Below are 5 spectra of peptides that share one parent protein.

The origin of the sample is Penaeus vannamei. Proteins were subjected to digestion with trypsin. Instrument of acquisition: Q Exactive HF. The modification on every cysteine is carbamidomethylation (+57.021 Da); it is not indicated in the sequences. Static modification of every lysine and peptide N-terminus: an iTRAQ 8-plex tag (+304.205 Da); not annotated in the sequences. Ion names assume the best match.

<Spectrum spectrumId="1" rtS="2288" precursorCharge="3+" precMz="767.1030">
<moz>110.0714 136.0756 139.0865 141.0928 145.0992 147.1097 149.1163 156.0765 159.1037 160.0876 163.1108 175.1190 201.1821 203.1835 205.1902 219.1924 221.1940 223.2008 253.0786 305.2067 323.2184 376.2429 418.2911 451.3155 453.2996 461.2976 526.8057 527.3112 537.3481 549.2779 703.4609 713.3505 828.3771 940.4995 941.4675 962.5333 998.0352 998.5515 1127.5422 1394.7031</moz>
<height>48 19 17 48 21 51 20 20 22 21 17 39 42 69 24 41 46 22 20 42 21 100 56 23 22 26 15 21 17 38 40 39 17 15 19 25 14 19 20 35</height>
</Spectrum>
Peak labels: 110.0714 -> Imm-H, 175.1190 -> y1, 376.2429 -> b1, 453.2996 -> b3++, 537.3481 -> b5++, 713.3505 -> y6, 828.3771 -> y7, 941.4675 -> y8, 962.5333 -> y14++, 1127.5422 -> y9, 1394.7031 -> y12
Candidate peptides:
  APKPAVWIDCGIHAR, probability 0.99

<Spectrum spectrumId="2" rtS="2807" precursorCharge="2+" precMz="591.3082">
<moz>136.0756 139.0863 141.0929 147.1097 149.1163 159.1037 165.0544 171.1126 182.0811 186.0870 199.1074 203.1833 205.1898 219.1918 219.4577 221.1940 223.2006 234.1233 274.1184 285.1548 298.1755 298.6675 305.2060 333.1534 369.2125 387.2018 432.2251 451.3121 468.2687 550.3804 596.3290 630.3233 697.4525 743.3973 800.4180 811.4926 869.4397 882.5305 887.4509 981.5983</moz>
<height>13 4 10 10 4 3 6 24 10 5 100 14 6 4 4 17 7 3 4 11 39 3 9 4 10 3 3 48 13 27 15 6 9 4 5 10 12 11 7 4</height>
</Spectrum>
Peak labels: 136.0756 -> Imm-Y, 182.0811 -> y1, 468.2687 -> b1, 596.3290 -> b2, 743.3973 -> b3, 800.4180 -> b4, 869.4397 -> b5-H2O, 887.4509 -> b5
Candidate peptides:
  YQFGSIY, probability 0.99

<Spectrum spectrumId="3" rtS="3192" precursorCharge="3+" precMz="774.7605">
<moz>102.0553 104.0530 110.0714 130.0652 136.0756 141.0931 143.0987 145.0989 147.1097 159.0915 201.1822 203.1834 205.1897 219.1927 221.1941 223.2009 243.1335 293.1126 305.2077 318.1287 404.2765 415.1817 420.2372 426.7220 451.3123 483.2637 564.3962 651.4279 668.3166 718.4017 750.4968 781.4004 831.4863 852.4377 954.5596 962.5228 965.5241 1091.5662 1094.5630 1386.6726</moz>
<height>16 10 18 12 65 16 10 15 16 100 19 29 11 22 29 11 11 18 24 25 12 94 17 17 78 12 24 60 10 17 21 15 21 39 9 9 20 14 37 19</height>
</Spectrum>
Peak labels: 102.0553 -> Imm-E, 104.0530 -> Imm-M, 136.0756 -> Imm-Y, 159.0915 -> Imm-W, 243.1335 -> internal EL, 293.1126 -> internal EY, 305.2077 -> whole tag, 451.3123 -> y1, 564.3962 -> y2, 651.4279 -> y3, 668.3166 -> b3, 750.4968 -> y4, 781.4004 -> b4, 852.4377 -> b5, 965.5241 -> b6, 1094.5630 -> b7, 1386.6726 -> b9
Candidate peptides:
  M(ox)SELALEYEWVSIK, probability 0.99

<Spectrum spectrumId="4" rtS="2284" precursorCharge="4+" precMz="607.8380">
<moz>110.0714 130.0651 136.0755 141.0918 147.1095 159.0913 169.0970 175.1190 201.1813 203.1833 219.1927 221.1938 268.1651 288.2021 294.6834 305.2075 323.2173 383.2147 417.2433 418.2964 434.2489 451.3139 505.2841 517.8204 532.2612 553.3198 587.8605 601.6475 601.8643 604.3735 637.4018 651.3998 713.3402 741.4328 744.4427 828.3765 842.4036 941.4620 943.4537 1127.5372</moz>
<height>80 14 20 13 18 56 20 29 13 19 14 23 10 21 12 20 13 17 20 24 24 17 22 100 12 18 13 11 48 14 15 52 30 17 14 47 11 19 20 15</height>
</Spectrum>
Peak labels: 110.0714 -> Imm-H, 159.0913 -> Imm-W, 169.0970 -> internal AP, 175.1190 -> y1, 268.1651 -> internal PAV, 383.2147 -> y3, 434.2489 -> b1, 505.2841 -> b2, 517.8204 -> b4++, 553.3198 -> y5, 601.8643 -> b6++, 651.3998 -> b7++, 713.3402 -> y6, 744.4427 -> b8++, 828.3765 -> y7, 941.4620 -> y8, 1127.5372 -> y9
Candidate peptides:
  EAPKPAVWIDCGIHAR, probability 0.99

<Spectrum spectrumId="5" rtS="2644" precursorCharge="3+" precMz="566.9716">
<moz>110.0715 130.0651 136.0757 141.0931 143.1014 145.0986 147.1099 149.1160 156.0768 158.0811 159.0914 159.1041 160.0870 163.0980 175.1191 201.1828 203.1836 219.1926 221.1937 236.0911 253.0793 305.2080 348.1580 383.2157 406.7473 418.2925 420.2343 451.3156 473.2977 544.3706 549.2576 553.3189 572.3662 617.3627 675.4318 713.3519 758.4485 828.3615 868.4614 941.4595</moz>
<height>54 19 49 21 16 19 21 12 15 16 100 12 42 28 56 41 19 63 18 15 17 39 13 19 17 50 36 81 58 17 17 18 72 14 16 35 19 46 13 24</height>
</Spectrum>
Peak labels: 110.0715 -> Imm-H, 159.0914 -> Imm-W, 175.1191 -> y1, 383.2157 -> y3, 473.2977 -> b2, 544.3706 -> a3, 553.3189 -> y5, 572.3662 -> b3, 713.3519 -> y6, 758.4485 -> b4, 941.4595 -> y8
Candidate peptides:
  PAVWIDCGIHAR, probability 0.99

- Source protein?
  Putative carboxypeptidase A1-like (C7M84_005109, A0A3R7QEK8).

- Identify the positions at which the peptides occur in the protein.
  MSELALEYEWVSIK (237-250), EAPKPAVWIDCGIHAR (271-286), APKPAVWIDCGIHAR (272-286), PAVWIDCGIHAR (275-286), YQFGSIY (375-381).

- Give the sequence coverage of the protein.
  The protein has 441 residues and they cover 37 of them (8%).